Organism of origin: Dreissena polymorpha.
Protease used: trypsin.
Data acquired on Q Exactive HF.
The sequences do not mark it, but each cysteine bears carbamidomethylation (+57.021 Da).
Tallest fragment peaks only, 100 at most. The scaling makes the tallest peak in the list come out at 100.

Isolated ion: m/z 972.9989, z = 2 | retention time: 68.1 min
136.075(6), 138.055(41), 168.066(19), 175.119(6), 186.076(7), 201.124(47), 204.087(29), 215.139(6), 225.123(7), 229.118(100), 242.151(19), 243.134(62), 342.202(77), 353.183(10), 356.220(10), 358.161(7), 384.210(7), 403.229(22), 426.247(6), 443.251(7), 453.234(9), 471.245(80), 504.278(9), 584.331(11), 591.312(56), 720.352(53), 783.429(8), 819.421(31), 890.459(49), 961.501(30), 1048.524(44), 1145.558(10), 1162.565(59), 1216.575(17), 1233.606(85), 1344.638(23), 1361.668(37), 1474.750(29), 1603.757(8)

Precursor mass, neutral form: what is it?
The calculation (m/z − 1.00728) × 2 returns 1943.983 Da.

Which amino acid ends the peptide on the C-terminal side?
Lysine [K].

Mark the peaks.
229.118 -> b(2), 1233.606 -> y(13), 471.245 -> b(4), 342.202 -> b(3), 243.134 -> LE internal, 1162.565 -> y(12), 591.312 -> y(6), 720.352 -> y(7), 890.459 -> y(9), 201.124 -> a(2), 1048.524 -> y(11), 1361.668 -> y(14), 819.421 -> y(8), 961.501 -> y(10), 1474.750 -> y(15), 1344.638 -> y(14)-NH3, 403.229 -> y(4), 242.151 -> LQ internal, 1216.575 -> y(13)-NH3, 584.331 -> b(5), 356.220 -> LLE internal, 504.278 -> y(5), 453.234 -> b(4)-H2O, 783.429 -> b(7), 443.251 -> a(4), 225.123 -> LE-H2O internal, 215.139 -> LE-CO internal

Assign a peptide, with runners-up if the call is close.
DLLELQANSAAVESTGQAK, confident